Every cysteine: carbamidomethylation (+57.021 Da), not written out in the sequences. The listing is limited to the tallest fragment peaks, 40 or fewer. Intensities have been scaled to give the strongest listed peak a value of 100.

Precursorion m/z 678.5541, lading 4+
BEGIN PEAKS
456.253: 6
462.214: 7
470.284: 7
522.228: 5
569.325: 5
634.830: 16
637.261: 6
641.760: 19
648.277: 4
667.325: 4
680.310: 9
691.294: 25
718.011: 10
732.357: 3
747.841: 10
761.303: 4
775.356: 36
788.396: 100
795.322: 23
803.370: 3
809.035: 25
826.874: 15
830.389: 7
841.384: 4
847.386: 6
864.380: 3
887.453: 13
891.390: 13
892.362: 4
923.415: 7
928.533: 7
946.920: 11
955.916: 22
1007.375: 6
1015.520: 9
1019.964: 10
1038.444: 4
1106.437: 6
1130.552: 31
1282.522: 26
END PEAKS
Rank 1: DGNTGDIKEEGTLVDEDKGTDMDEK [0.99]
Chemical formula: C108H175N29O50S
Monoisotopic mass: 2710.1763 Da
Error: +4.0 ppm
Explained intensity: 53%
Backbone bonds with an ion: 15 of 24
Precursor neutral mass: 2710.187 Da
Order taken from the database: D1-N3, G5-D6, G11-T12, D15-E16, G19-T20, M22-K25
Interpreted peaks:
* 462.214 = y(8)²⁺
* 522.228 = y(4)
* 637.261 = y(5)
* 641.760 = y(11)²⁺
* 680.310 = y(18)³⁺
* 691.294 = y(12)²⁺
* 718.011 = y(19)³⁺
* 747.841 = y(13)²⁺
* 775.356 = y(21)³⁺
* 795.322 = y(7)
* 809.035 = y(22)³⁺
* 826.874 = y(15)²⁺
* 891.390 = y(16)²⁺
* 923.415 = y(8)
* 946.920 = y(17)-H2O²⁺
* 955.916 = y(17)²⁺
* 1019.964 = y(18)²⁺
* 1038.444 = y(9)
* 1282.522 = y(11)

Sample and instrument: The sample was prepared from Arabidopsis thaliana. Digestion protease: trypsin. MS/MS acquired on Q Exactive.